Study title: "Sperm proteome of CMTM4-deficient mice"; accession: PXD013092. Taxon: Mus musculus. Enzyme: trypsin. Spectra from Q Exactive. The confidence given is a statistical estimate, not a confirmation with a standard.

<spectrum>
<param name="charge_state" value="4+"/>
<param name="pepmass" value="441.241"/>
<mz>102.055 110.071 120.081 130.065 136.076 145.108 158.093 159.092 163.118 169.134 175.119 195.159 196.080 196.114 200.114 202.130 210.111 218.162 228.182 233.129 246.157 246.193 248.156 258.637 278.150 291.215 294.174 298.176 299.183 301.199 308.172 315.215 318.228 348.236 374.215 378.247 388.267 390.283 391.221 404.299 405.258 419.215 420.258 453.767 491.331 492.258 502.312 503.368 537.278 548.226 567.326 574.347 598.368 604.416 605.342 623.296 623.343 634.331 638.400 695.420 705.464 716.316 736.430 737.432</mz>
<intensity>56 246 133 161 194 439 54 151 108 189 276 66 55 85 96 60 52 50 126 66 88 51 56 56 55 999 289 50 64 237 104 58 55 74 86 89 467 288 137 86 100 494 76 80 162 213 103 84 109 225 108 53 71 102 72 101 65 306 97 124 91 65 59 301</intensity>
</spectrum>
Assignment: [iTRAQ4plex]-TPPTEWK[iTRAQ4plex]PYAQR
Confidence: fairly confident
Modified residues: an iTRAQ 4-plex tag on the N-terminus and an iTRAQ 4-plex tag on K7
Molecular formula: C76[13C]6H124N20[15N]2O21
Theoretical neutral mass: 1760.9453 Da
Share of listed intensity explained: 21%
Organism: Mus musculus
Neutral mass: 1760.935 Da
Explained peaks:
mz,ion
102.055,imm. E
136.076,imm. Y
145.108,intact tag
158.093,y1-NH3
159.092,imm. W
175.119,y1
218.162,a1
246.157,b1
315.215,a2
374.215,y3
453.767,y6^2+
537.278,y4
634.331,y5